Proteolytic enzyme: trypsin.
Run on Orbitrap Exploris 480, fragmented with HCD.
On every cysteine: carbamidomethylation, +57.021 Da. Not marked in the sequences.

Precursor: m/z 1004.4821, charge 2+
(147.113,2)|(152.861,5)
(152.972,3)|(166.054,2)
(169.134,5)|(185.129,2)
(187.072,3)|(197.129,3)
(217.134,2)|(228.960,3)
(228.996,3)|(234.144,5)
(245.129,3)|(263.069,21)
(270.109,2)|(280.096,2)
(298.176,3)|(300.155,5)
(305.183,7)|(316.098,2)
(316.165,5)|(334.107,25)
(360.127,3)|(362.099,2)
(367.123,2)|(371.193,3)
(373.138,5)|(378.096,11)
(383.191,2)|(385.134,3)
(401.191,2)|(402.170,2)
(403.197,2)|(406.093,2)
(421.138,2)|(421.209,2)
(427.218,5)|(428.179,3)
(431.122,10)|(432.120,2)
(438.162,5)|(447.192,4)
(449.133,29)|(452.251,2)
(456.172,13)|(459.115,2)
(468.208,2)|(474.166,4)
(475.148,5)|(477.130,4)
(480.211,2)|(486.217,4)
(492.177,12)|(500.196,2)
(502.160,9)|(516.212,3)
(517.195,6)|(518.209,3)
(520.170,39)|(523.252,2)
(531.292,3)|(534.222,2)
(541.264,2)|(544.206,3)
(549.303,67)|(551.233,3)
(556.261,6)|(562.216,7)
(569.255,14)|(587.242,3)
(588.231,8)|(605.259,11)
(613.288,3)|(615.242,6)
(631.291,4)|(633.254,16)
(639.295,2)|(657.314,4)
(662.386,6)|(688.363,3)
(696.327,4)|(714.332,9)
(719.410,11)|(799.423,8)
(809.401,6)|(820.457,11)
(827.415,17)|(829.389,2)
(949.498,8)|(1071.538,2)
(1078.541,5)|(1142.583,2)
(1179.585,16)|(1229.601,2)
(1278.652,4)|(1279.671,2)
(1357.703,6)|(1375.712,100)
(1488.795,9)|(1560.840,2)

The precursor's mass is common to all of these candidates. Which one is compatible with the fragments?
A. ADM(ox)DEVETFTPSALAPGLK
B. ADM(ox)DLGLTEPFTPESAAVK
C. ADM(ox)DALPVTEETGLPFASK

The answer is C.

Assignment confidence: confident
Annotation:
y1: 147.113
int PV-CO: 169.134
int AL: 185.129
b2: 187.072
int PV: 197.129
int PF-CO: 217.134
y2: 234.144
int PF: 245.129
int DM(ox): 263.069
b3-CH4SO: 270.109
int PVT: 298.176
int DAL: 300.155
y3: 305.183
b3-H2O: 316.098
int PFA: 316.165
b3: 334.107
int DM(ox)D: 378.096
b4-CH4SO: 385.134
int PFAS: 403.197
a4: 421.138
int PVTE: 427.218
b4-H2O: 431.122
int M(ox)DAL: 447.192
b4: 449.133
y4: 452.251
b5-CH4SO: 456.172
a5: 492.177
b5-H2O: 502.160
b5: 520.170
y5-H2O: 531.292
y5: 549.303
int PVTEE: 556.261
b6-CH4SO: 569.255
a6: 605.259
b6-H2O: 615.242
b6: 633.254
int PVTEET: 657.314
y6: 662.386
y13^2: 688.363
y7: 719.410
y8: 820.457
y9: 949.498
y10: 1078.541
y11: 1179.585
y12: 1278.652
y13-H2O: 1357.703
y13: 1375.712
y14: 1488.795